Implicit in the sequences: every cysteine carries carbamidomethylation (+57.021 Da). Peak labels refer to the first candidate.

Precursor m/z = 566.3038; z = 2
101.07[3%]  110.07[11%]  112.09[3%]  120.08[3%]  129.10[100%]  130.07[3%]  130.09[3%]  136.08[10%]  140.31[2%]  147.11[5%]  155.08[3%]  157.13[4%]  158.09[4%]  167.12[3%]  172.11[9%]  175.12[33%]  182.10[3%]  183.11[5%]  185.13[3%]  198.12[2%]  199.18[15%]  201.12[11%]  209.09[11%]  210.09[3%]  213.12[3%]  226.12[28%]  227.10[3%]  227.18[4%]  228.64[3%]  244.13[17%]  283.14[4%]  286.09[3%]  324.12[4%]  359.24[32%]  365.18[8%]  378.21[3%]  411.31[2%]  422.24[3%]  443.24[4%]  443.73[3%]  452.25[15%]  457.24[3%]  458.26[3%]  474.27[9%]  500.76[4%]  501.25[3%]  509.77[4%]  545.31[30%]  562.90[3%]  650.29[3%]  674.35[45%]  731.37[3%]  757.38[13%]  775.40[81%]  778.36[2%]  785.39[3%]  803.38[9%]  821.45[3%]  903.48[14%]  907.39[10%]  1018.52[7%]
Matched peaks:
y7	775.40
y6	674.35
y1	175.12
y3	359.24
y5	545.31
internal DK	244.13
y8²⁺	452.25
y7-H2O	757.38
a2	201.12
y4	474.27
y9	1018.52
y9-H2O²⁺	500.76
y1-NH3	158.09
y8-H2O²⁺	443.24
internal AI-CO	157.13
y9²⁺	509.77
b4	458.26
y9-NH3²⁺	501.25
y8-NH3²⁺	443.73
internal AI	185.13
y4-NH3	457.24
imm R-NH3	112.09
Candidates, best first:
1. LDKTEADAIR [very high, 99%]
Mods: none
Theoretical neutral mass: 1130.5932 Da
Mass error: -0.1 ppm
Neutral mass: 1130.593 Da

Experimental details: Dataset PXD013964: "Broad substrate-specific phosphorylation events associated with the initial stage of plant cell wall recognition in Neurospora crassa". Species of origin: Neurospora crassa. The sample: strain: FGSC 2489; genotype: wild type; medium: Vogel's salts, pre-grown on 2% sucrose; treatment: cellobiose; dose: 0.5%; time: 2 minute. The enzyme used for digestion was trypsin. Acquisition was done on Q Exactive.